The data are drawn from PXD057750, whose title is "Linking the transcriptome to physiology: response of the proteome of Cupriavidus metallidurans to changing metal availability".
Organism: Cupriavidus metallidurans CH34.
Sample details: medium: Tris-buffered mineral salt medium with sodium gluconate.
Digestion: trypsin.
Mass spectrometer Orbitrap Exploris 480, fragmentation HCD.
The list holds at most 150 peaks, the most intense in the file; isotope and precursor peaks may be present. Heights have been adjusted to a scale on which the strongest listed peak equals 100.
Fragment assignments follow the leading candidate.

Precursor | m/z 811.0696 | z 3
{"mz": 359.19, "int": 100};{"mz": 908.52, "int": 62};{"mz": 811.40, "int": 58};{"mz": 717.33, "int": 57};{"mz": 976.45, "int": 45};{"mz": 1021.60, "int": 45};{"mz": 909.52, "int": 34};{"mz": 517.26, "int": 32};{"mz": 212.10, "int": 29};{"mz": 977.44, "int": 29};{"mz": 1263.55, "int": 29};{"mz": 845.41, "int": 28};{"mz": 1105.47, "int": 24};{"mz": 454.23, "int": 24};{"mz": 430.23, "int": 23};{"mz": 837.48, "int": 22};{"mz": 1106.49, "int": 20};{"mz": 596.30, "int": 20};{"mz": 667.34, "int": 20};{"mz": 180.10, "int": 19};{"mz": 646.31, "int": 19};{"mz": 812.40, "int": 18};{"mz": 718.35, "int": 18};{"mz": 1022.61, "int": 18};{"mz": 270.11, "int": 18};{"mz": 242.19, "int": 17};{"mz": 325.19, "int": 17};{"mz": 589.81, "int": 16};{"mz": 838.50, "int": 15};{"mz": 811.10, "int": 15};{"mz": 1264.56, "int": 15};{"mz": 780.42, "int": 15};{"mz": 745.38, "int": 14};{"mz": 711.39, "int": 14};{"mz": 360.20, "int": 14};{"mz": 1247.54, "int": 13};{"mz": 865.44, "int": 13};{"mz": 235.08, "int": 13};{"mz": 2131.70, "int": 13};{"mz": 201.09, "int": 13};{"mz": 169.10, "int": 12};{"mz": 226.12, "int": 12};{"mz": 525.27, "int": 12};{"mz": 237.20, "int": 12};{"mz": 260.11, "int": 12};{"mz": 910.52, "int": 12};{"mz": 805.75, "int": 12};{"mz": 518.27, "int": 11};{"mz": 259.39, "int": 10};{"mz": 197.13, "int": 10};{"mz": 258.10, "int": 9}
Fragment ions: 359.19 (y3 +PDK) | 180.10 (y3 2+) | 430.23 (y4 +A) | 517.26 (y5 +S) | 646.31 (y6 +E) | 717.33 (y7 +A) | 845.41 (y8 +Q) | 976.45 (y9 +M) | 1105.47 (y10 +E) | 1263.55 (y12 +SA) | 242.19 (b2 +LK) | 837.48 (b8) | 908.52 (b9 +A) | 1021.60 (b10 +L) | 169.10 (int AP) | 201.09 (int EA) | 212.10 (int PN) | 235.08 (int M(ox)S) | 260.11 (int MQ) | 325.19 (int PNL) | 454.23 (int PNLE) | 525.27 (int PNLEA) | 596.30 (int PNLEAA) | 360.20 (y3 isotope) | 518.27 (y5 isotope) | 909.52 (b9 isotope) | 910.52 (b9 2nd isotope) | 977.44 (y9 isotope) | 1022.61 (b10 isotope) | 1264.56 (y12 isotope)
Peptide call: LKPNLEAAALM(ox)SAEMQAESAPDK 99%
Modifications: oxidation on M11
Mass error: +4.1 ppm
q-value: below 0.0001
Protein: Tetratricopeptide TPR_2 repeat protein (Rmet_0292, Q1LRP8)
Protein's organism: Cupriavidus metallidurans
Order not shown by the fragments: L1-K2, P3-A8, S12-A13, P21-K23